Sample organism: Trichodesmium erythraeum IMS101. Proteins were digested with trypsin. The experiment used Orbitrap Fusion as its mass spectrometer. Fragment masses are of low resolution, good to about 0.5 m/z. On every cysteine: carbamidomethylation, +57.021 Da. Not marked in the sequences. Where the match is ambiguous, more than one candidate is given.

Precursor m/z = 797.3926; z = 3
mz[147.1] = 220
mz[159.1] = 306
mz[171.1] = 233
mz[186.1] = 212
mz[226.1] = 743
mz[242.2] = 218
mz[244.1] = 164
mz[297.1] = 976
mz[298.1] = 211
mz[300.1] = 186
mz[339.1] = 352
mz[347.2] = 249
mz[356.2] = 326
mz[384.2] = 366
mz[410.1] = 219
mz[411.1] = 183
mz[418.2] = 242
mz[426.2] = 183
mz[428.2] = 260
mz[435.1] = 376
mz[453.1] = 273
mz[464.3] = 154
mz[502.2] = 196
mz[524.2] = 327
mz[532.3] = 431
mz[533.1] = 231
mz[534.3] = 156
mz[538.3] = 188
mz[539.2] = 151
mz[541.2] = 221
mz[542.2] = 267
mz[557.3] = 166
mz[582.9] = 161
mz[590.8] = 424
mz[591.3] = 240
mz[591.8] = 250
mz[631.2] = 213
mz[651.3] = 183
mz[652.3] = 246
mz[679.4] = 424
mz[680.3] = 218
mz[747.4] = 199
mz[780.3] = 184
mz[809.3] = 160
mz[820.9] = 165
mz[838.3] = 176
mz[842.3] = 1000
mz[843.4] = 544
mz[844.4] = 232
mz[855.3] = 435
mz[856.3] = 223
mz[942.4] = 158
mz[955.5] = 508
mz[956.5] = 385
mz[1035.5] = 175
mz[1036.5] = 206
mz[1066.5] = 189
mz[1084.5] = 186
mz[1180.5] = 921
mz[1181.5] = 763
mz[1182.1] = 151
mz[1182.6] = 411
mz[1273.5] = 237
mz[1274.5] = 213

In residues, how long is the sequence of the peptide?
22 residues in total.

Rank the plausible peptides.
- (pyro)-QGQSSAQQGLELPQIYFNAAEK (secure)

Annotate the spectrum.
842.3: y7
297.1: b3
1180.5: y10
1181.5: y10 isotope
843.4: y7 isotope
955.5: y8
855.3: b9
532.3: y5
590.8: y10^2+
679.4: y6
956.5: y8 isotope
384.2: b4
524.2: b6-H2O
453.1: b5-H2O
542.2: b6
347.2: y3
652.3: b7-H2O
418.2: y4
856.3: b9 isotope
147.1: y1
680.3: y6 isotope
1066.5: y9-NH3
780.3: b8-H2O
838.3: b9-NH3

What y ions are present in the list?
y1, y3, y4, y5, y6, y7, y8 and y10.

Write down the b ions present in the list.
b3, b4, b6 and b9.

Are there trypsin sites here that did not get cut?
It has none.